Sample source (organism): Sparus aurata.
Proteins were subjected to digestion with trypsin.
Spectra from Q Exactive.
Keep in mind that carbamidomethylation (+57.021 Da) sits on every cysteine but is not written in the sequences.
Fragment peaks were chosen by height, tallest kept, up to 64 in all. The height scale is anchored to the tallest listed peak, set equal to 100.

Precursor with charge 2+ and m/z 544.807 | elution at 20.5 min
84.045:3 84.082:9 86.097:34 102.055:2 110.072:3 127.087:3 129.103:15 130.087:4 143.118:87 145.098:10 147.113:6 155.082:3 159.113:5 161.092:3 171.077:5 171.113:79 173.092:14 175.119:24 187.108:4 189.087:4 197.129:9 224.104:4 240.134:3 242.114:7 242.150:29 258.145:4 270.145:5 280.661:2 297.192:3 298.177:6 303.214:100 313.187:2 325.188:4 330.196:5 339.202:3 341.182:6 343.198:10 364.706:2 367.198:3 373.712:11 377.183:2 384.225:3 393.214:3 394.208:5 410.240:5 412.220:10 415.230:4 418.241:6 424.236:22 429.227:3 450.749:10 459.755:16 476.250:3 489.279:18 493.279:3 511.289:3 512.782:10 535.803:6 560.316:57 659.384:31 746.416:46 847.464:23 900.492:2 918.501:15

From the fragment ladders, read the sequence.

The precursor at m/z 544.807, charge 2+, has a neutral mass of 1087.599 Da.

Starting from water plus a proton (19.018), the y series reads from the C-terminus:
y1 175.119: +156.101 = R
y2 303.214: +128.095 = K
y3 418.241: +115.027 = D
y4 489.279: +71.038 = A
y5 560.316: +71.037 = A
y6 659.384: +99.068 = V
y7 746.416: +87.032 = S
y8 847.464: +101.048 = T
y9 918.501: +71.037 = A
How far from the last y ion to MH+? 170.11 = a gap that could be A + V, or G + L/I

b fragments, read from the N-terminus, starting with one proton (1.007):
b2 171.113: +170.106 = a gap that could be A + V, or G + L/I
b3 242.150: +71.037 = A
b4 343.198: +101.048 = T

Result: [gap 170.106]ATSVAADKR, incomplete where a mass is shown.

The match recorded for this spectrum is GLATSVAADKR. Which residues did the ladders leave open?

170.106: GL, 170.106 by calculation
The whole peptide comes to 1087.599 Da, against 1087.599 measured.

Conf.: 99%
Peaks accounted for:
175.119  y1
303.214  y2
418.241  y3
489.279  y4
560.316  y5
280.661  y5^2
659.384  y6
330.196  y6^2
746.416  y7
373.712  y7^2
847.464  y8
424.236  y8^2
918.501  y9
459.755  y9^2
171.113  b2
242.150  b3
343.198  b4
364.706  y7-H2O^2
415.230  y8-H2O^2
900.492  y9-H2O
450.749  y9-H2O^2
325.188  b4-H2O
412.220  b5-H2O
511.289  b6-H2O
143.118  a2
535.803  parent-H2O^2
145.098  int AT-CO
155.082  int AT-H2O
159.113  int SV-CO
161.092  int TS-CO
171.077  int TS-H2O
173.092  int AT
187.108  int SV
189.087  int TS
240.134  int SVA-H2O
258.145  int SVA
84.082  immonium K-NH3
86.097  immonium L/I